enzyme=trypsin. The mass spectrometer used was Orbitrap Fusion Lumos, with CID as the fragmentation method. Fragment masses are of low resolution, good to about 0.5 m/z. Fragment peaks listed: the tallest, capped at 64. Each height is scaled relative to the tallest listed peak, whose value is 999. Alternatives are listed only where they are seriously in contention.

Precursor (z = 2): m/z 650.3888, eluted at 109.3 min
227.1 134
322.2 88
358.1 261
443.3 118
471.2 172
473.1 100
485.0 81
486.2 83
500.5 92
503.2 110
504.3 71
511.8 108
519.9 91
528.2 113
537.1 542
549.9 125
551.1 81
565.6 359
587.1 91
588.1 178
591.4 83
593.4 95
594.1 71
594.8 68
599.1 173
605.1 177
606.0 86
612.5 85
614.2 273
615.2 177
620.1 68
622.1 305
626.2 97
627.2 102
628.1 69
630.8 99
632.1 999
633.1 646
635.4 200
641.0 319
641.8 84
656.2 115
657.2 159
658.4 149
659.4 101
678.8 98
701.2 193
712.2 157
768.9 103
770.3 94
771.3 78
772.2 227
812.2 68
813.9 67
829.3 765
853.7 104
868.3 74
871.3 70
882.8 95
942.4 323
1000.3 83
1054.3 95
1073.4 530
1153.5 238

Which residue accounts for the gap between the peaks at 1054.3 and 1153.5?
The residue matching the gap of 99.2 is valine (V), residue mass 99.1.

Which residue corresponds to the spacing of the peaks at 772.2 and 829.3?
It works out to 57.1, which fits glycine (G) (residue mass 57.0).

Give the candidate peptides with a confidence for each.
IILMGAIDNLVK (confidence 98%)

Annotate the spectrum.
829.3: y8; 537.1: y10++; 1073.4: y10; 641.0: precursor-H2O++; 1153.5: b11; 772.2: y7; 701.2: y6; 588.1: y5; 599.1: b6; 471.2: b4; 712.2: b7; 528.2: b5; 473.1: y4; 1054.3: b10; 594.1: y11++; 812.2: y8-NH3

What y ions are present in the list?
y4, y5, y6, y7, y8, y10 and y11.

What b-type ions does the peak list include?
b4, b5, b6, b7, b10 and b11.

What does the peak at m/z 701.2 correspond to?
The m/z 701.2 peak is y6, meaning the last 6 residues (IDNLVK), charge 1+.

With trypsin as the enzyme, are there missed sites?
None.